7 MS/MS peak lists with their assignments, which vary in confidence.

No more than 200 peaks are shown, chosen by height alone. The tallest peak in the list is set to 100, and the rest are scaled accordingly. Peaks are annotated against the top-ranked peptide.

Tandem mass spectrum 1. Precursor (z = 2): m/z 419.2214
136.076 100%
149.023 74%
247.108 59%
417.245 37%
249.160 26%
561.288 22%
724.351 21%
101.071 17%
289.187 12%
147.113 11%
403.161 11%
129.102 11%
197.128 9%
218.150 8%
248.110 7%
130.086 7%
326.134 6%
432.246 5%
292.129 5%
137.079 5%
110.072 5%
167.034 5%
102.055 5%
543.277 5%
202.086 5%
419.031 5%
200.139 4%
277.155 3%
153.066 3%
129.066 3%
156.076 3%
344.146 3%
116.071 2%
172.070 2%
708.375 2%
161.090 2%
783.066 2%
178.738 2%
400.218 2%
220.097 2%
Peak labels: 102.055 (Imm-E); 129.102 (y1-H2O); 130.086 (y1-NH3); 136.076 (Imm-Y); 137.079 (Imm-Y iso1); 147.113 (y1); 200.139 (y2-H2O); 218.150 (y2); 249.160 (a2); 277.155 (b2); 289.187 (y3); 326.134 (internal-EE[Methyl]A-H2O); 344.146 (internal-EE[Methyl]A); 432.246 (y4); 543.277 (y5-H2O); 561.288 (y5); 724.351 (y6)
Rank 1: LYEE[Methyl]AAK
Certainty: moderate
Next best: LYE[Methyl]EAAK - very low

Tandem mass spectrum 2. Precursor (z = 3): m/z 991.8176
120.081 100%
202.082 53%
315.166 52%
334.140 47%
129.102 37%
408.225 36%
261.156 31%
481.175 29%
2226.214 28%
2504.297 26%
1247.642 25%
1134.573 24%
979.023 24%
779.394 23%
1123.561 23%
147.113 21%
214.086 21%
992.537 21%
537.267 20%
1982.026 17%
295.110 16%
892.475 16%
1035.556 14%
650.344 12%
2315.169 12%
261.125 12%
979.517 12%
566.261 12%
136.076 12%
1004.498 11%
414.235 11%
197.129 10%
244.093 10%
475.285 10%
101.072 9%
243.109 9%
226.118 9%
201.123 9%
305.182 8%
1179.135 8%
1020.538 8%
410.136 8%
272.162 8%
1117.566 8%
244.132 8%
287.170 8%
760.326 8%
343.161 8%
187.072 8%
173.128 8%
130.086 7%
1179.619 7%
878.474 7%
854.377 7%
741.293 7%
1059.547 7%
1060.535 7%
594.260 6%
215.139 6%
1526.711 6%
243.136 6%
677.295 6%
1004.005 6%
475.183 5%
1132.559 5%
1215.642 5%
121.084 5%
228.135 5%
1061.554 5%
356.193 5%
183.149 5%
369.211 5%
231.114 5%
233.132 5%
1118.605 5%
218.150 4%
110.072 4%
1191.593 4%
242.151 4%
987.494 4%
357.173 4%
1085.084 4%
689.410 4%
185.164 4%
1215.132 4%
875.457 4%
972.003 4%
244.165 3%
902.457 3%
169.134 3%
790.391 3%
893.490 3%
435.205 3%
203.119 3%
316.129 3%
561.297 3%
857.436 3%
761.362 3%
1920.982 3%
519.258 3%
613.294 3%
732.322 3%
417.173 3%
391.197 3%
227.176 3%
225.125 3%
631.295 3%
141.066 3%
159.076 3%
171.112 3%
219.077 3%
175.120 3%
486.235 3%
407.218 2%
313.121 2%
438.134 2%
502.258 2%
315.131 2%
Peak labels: 101.072 (Imm-Q); 120.081 (Imm-F); 121.084 (Imm-F iso1); 129.102 (y1-H2O); 130.086 (y1-NH3); 147.113 (y1); 159.076 (a2); 187.072 (b2); 244.132 (y2-NH3); 261.156 (y2); 316.129 (b3-H2O); 334.140 (b3); 356.193 (internal-LNQ); 391.197 (y3-NH3); 408.225 (y3); 475.183 (internal-PTM[Oxidation]E); 502.258 (y8-NH3(2+)); 519.258 (y4-H2O); 537.267 (y4); 650.344 (y5); 741.293 (b6); 779.394 (y6); 854.377 (b7); 875.457 (y7-NH3); 892.475 (y7); 972.003 (y16-CH4SO(2+)); 1004.005 (y16(2+)); 1004.498 (y16(2+) iso1); 1020.538 (y8); 1060.535 (y17(2+)); 1117.566 (y9-NH3); 1123.561 (b9); 1134.573 (y9)
Rank 1: ADFMLM[Dioxidation]ILRPTM[Oxidation]EELNQIELEFNK
Certainty: moderate
Next best: ADFM[Dioxidation]LMILRPTM[Oxidation]EELNQIELEFNK - very low

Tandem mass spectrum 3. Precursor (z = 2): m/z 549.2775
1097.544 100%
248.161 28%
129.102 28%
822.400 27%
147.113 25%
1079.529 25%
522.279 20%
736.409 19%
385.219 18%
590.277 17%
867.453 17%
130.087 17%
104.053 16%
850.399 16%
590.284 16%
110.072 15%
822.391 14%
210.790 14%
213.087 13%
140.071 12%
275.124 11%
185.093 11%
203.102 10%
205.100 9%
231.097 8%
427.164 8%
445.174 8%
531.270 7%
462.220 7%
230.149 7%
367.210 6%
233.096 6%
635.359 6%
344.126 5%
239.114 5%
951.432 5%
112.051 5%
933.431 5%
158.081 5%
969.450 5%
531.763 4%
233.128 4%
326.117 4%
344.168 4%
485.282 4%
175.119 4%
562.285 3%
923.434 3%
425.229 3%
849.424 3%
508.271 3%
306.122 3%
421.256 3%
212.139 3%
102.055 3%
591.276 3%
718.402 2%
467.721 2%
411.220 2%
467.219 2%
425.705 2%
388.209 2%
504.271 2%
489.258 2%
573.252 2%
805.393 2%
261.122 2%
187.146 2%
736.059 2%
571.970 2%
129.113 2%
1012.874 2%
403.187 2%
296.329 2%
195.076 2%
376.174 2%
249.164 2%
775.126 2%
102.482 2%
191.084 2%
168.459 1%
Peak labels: 102.055 (a1); 104.053 (Imm-M); 110.072 (Imm-H); 129.102 (y1-H2O); 130.087 (y1-NH3); 147.113 (y1); 203.102 (a2); 205.100 (internal-TM-CO); 213.087 (b2-H2O); 230.149 (y2-H2O); 231.097 (b2); 233.096 (internal-TM); 239.114 (internal-HT); 248.161 (y2); 249.164 (y2 iso1); 275.124 (internal-HH); 344.126 (b3-H2O); 367.210 (y3-H2O); 376.174 (internal-HHT); 385.219 (y3); 388.209 (internal-IHH); 425.229 (y7-H2O(2+)); 445.174 (b4-H2O); 467.219 (b8-H2O(2+)); 467.721 (b8-H2O(2+) iso1); 489.258 (internal-TIHH); 504.271 (y4-H2O); 522.279 (y4); 635.359 (y5); 718.402 (y6-H2O); 736.409 (y6); 822.391 (a7); 850.399 (b7); 867.453 (y7); 933.431 (b8-H2O); 951.432 (b8); 1097.544 (precursor)
Rank 1: ETMTIHHTK
Certainty: high
Next best: none in contention
Residues the ladder does not order: E1-T2

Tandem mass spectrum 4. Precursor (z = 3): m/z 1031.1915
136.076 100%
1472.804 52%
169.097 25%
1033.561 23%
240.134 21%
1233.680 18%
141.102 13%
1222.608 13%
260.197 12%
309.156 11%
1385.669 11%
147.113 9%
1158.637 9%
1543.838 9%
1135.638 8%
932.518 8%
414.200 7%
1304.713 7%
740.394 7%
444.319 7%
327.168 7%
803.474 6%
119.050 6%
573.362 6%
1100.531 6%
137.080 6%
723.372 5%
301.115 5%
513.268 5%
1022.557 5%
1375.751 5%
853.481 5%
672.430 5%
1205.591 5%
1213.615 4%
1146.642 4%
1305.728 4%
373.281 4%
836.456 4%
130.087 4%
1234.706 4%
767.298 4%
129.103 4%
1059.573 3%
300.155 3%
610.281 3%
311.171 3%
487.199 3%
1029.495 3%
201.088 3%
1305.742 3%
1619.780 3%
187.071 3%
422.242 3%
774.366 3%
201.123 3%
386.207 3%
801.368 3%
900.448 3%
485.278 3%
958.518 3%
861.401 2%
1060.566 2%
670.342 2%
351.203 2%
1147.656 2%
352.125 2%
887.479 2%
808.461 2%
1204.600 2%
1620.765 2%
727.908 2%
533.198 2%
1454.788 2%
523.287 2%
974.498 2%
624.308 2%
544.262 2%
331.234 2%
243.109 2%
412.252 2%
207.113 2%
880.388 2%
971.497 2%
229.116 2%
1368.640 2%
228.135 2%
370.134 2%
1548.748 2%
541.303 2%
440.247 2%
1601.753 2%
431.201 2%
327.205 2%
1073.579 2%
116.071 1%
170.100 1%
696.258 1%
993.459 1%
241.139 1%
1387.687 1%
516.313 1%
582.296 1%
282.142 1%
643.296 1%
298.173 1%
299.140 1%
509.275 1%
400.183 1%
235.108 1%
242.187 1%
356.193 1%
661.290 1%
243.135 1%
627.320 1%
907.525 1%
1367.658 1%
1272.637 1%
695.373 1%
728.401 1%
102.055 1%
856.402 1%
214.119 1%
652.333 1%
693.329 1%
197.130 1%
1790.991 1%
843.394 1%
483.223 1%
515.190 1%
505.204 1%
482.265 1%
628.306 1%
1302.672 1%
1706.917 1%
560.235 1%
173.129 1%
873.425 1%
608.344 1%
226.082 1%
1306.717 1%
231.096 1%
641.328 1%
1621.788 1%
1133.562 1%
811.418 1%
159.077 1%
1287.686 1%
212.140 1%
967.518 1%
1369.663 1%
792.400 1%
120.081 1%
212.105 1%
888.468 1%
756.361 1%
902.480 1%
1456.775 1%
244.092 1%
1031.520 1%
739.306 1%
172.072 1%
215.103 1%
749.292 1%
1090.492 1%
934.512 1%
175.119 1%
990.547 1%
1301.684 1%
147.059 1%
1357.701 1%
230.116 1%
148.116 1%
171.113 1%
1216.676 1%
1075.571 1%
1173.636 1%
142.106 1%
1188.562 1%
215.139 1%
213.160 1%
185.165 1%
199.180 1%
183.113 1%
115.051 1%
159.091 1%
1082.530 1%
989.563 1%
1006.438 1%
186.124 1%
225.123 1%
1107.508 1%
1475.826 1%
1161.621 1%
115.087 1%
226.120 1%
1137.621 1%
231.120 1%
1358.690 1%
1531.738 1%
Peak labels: no ion series assigned
Rank 1: unidentified

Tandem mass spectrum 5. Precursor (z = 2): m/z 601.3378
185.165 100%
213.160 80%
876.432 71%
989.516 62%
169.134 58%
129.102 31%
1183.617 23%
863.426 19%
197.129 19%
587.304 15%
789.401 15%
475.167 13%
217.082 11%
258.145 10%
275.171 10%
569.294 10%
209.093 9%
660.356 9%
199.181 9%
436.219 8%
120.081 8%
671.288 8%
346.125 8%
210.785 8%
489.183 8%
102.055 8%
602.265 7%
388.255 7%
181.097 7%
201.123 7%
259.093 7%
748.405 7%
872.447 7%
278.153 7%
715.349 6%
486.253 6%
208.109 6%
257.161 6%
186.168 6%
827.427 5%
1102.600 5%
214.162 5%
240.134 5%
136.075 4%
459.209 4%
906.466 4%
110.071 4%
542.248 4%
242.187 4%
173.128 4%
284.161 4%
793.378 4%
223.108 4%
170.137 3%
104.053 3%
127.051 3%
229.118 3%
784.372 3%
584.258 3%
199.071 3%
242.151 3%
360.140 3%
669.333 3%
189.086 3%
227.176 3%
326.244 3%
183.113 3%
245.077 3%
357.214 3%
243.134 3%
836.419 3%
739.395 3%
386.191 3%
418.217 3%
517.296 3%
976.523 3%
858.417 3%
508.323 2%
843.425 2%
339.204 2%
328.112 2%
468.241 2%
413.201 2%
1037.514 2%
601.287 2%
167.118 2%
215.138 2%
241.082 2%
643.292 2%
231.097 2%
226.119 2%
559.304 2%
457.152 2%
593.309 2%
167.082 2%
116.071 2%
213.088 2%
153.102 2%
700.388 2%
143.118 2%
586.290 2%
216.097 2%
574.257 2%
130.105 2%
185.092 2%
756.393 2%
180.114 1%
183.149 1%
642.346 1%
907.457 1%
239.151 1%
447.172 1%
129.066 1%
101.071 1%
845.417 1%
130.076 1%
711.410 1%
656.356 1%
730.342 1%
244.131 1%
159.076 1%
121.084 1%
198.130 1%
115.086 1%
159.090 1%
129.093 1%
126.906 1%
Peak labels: 101.071 (Imm-Q); 102.055 (Imm-E); 129.102 (y1-H2O); 130.105 (y1-H2O iso1); 173.128 (internal-IS-CO); 183.113 (internal-IS-H2O); 185.165 (a2); 186.168 (a2 iso1); 189.086 (internal-SE-CO); 199.071 (internal-SE-H2O); 199.181 (internal-LI-CO); 201.123 (internal-IS); 213.160 (b2); 214.162 (b2 iso1); 215.138 (internal-EI-CO); 217.082 (internal-SE); 227.176 (internal-LI); 242.151 (internal-IQ); 243.134 (internal-EI); 257.161 (y2-H2O); 258.145 (y2-NH3); 275.171 (y2); 326.244 (b3); 360.140 (internal-SEE[Methyl]); 386.191 (internal-E[Methyl]EI); 388.255 (y3); 486.253 (y8-H2O(2+)); 489.183 (internal-SEE[Methyl]E); 517.296 (y4); 642.346 (y5-H2O); 660.356 (y5); 789.401 (y6); 858.417 (y7-H2O); 876.432 (y7); 989.516 (y8); 1102.600 (y9)
Rank 1: VLISEE[Methyl]EIQK
Certainty: moderate
Next best: VLISEEE[Methyl]IQK - very low

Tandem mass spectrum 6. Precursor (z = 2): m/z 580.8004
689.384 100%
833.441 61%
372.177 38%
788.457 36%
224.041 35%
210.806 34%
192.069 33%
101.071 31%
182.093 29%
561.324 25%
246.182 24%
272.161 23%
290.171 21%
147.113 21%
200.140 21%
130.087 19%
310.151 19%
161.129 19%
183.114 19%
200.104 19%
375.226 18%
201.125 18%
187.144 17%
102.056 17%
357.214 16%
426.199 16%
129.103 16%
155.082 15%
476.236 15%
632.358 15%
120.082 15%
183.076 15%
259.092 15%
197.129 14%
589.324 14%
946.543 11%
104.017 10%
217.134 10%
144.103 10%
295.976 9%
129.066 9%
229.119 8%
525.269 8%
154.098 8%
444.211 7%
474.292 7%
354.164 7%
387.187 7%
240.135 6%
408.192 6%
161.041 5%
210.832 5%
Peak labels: 101.071 (a1); 120.082 (Imm-F); 129.103 (y1-H2O); 130.087 (y1-NH3); 147.113 (y1); 182.093 (b2-H2O); 183.076 (b2-NH3); 200.104 (b2); 272.161 (y2-H2O); 290.171 (y2); 310.151 (b3-H2O); 387.187 (y3-H2O); 408.192 (b4-NH3); 476.236 (y4); 589.324 (y5); 833.441 (y7)
Rank 1: QAQPFLADE[Methyl]K
Certainty: high
Next best: none in contention
Residues the ladder does not order: Q1-A2, P4-F5, A7-D8

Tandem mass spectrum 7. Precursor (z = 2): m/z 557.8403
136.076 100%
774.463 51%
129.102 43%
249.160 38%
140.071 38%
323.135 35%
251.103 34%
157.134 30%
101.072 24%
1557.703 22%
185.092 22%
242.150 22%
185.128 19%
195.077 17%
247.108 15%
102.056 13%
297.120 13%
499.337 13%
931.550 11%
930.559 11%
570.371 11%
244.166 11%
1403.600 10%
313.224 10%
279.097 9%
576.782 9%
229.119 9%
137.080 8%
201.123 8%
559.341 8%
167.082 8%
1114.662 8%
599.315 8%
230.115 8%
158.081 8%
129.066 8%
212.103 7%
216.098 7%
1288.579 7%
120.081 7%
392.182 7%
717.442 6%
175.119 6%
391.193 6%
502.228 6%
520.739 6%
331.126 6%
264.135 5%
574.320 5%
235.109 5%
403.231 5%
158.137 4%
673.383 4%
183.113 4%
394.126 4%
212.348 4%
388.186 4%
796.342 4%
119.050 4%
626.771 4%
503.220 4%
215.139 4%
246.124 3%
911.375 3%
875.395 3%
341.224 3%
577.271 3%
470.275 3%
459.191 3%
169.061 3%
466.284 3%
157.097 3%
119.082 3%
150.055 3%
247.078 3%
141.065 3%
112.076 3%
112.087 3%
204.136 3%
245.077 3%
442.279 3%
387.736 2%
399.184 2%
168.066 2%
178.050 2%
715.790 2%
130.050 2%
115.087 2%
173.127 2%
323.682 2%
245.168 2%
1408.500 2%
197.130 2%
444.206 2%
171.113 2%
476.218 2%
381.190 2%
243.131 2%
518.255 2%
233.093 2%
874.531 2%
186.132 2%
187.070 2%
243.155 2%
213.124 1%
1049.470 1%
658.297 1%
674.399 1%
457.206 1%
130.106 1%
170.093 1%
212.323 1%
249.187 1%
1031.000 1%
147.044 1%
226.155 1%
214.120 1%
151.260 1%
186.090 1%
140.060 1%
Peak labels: 112.087 (Imm-R-NH3); 120.081 (Imm-F); 129.102 (y1-H2O); 130.106 (y1-H2O iso1); 157.134 (a2); 158.137 (a2 iso1); 185.128 (b2); 186.132 (b2 iso1); 242.150 (b3); 243.155 (b3 iso1); 313.224 (a4); 341.224 (b4); 387.736 (y7(2+)); 499.337 (y4); 570.371 (y5); 717.442 (y6); 774.463 (y7); 930.559 (y9)
Rank 1: ALGVGFAPVRK
Certainty: very high
Next best: none in contention
Residues the ladder does not order: A1-L2, P8-K11

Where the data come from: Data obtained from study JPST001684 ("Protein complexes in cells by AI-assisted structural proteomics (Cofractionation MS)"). The sample was obtained from Bacillus subtilis subsp. subtilis str. 168. Protease for the digest: trypsin. Acquisition was done on Q Exactive.